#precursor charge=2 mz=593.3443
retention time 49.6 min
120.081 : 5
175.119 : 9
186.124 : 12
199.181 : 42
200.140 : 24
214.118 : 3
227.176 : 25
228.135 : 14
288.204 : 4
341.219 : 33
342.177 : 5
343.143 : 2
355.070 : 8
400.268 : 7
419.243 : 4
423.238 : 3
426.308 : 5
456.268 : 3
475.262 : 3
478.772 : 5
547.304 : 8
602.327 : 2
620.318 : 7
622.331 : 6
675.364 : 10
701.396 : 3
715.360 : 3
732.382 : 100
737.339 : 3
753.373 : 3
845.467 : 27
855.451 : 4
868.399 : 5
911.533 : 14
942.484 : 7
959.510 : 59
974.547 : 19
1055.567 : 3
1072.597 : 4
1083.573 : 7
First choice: LLNIGQQMLR
P(correct): 99%
Modified residues: none
Theoretical neutral mass: 1184.6700 Da
Mass error: +3.4 ppm
Matched intensity: 74%
Backbone bonds with an ion: 9 of 9
Protein match: High affinity cationic amino acid transporter 1 (SLC7A1, P30825)
Location: 6-15
Protein's organism: Homo sapiens
Precursor neutral mass: 1184.674 Da
Fragment ions: 175.119 = y_1, 199.181 = a_2, 200.140 = int(LN-28), 227.176 = b_2, 228.135 = int(LN), 288.204 = y_2, 341.219 = b_3, 419.243 = y_3, 423.238 = y_7(2+), 547.304 = y_4, 675.364 = y_5, 715.360 = y_6-17, 732.382 = y_6, 845.467 = y_7, 942.484 = y_8-17, 959.510 = y_8, 1055.567 = y_9-17, 1072.597 = y_9

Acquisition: Sample species: Homo sapiens. Method used for fragmentation: HCD.